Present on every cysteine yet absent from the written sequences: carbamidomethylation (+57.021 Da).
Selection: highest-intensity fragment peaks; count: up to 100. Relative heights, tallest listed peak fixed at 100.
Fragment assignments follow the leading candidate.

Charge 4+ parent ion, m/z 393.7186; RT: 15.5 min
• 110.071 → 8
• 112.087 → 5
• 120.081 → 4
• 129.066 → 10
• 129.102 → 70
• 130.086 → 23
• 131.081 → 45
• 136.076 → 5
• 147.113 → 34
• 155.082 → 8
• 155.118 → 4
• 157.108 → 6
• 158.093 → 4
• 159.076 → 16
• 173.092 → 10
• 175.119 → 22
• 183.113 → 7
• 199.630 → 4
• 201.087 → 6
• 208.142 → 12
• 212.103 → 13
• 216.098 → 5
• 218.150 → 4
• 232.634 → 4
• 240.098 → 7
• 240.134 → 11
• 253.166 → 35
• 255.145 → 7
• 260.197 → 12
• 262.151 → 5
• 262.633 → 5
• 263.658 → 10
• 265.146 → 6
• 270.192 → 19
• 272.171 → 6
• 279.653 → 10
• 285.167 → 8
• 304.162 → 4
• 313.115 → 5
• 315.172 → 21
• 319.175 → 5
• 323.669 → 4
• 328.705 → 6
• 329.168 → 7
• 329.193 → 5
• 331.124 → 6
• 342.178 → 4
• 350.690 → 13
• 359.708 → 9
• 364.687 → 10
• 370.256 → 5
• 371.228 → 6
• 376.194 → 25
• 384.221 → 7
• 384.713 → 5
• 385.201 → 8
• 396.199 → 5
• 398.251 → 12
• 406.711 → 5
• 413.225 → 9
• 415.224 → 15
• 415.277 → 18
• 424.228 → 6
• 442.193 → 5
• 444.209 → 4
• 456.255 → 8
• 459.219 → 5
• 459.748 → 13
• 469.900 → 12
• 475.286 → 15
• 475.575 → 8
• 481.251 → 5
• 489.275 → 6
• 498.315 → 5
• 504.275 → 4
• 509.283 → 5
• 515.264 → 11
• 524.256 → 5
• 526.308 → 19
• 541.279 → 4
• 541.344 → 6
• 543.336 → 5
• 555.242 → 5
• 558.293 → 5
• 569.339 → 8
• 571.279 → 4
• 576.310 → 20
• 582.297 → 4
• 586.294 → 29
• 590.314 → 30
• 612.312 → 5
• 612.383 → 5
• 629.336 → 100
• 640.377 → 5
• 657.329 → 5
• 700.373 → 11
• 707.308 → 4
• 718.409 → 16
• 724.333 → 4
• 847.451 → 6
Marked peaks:
* 112.087 = imm(R-17)
* 129.102 = y1-18
* 130.086 = y1-17
* 147.113 = y1
* 199.630 = b3^2
* 253.166 = b2-17
* 255.145 = b4-17^2
* 260.197 = y2
* 263.658 = b4^2
* 270.192 = b2
* 313.115 = internal DSQ-18
* 319.175 = b5-17^2
* 331.124 = internal DSQ
* 359.708 = y6^2
* 370.256 = a3
* 371.228 = y3-17
* 398.251 = b3
* 413.225 = internal RQQ
* 415.224 = y7-18^2
* 424.228 = y7^2
* 444.209 = internal AEKD
* 459.219 = internal KDSQ
* 459.748 = y8^2
* 475.286 = y4
* 498.315 = a4
* 509.283 = b4-17
* 515.264 = y9-17^2
* 526.308 = b4
* 590.314 = y5
* 718.409 = y6
* 847.451 = y7
Sequences that fit:
#1 LRQQQAEKDSQIK (0.99)
Modifications: none
Chemical formula: C65H114N22O23
Calculated mass: 1570.8427 Da
Matched intensity: 39%
Protein match: Ras/Rap GTPase-activating protein SynGAP (SYNGAP1, Q96PV0)
Position in protein: 1248-1260
Stretches of unproven order: L1-R2, S10-Q11

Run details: The sample under study is from Homo sapiens. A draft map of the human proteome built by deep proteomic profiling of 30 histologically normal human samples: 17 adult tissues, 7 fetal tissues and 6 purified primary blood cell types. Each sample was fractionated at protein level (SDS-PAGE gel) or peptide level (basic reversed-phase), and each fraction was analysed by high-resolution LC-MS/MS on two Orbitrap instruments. Sample details: clinical group: histologically normal; time: adult; material: frontal cortex; extract: basic reversed-phase peptide fractionation; method: basic reversed-phase fractionation, LTQ Orbitrap Elite; fraction: 04. Digestion of the proteins employed trypsin. The technique used to fragment the peptides was HCD.